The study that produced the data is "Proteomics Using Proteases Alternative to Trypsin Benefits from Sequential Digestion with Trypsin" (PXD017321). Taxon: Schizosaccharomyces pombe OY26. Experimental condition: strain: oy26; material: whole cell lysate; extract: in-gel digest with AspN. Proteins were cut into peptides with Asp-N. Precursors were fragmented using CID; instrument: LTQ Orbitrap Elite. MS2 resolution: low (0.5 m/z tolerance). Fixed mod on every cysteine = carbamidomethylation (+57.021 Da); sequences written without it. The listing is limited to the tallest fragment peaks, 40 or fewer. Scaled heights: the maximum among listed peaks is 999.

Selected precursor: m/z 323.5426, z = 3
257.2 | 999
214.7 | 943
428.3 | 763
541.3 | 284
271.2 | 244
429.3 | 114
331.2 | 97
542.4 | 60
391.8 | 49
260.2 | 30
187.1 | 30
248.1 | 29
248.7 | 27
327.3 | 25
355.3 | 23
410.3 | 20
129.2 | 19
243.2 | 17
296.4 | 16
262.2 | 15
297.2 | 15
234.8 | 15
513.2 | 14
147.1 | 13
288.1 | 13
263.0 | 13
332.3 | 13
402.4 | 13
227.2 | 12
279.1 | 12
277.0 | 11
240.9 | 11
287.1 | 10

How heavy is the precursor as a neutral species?
With 1.00728 as the proton mass, (m/z − 1.00728) × 3 = 967.606 Da.

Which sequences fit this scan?
1) DAKLLPAIK 99%

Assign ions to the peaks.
[(187.1, "b2"), (214.7, "y4++ or b4++"), (260.2, "y2"), (271.2, "y5++ or b5++"), (331.2, "y3"), (355.3, "b7++"), (391.8, "y7++"), (410.3, "b4-H2O"), (428.3, "y4 or b4"), (541.3, "y5 or b5")]

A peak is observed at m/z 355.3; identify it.
The peak at m/z 355.3 is the ion b7++, which here means the first 7 residues (DAKLLPA), charge 2+.

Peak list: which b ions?
b2 and b7.

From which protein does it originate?
Large ribosomal subunit protein eL6 (rpl6, P79071), residues 161 to 169.